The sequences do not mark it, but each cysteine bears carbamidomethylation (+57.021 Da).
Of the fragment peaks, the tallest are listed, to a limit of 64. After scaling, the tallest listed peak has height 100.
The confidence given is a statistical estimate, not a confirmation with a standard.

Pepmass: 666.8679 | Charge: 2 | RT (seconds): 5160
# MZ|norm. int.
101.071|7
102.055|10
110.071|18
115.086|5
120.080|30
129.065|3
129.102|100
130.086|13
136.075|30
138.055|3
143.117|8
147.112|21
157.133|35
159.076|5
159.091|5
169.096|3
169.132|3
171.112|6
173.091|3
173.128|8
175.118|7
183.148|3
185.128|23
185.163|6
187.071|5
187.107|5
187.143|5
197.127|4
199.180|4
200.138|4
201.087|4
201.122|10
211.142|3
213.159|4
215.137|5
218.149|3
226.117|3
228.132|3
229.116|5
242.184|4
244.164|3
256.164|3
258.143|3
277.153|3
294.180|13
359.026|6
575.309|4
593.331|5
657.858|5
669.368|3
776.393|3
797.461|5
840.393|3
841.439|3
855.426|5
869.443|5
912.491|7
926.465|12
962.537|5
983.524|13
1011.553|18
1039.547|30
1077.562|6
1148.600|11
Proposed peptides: no reliable match

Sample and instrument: The digest was prepared with trypsin. Fragment spectra were generated by HCD and measured on Q Exactive Plus.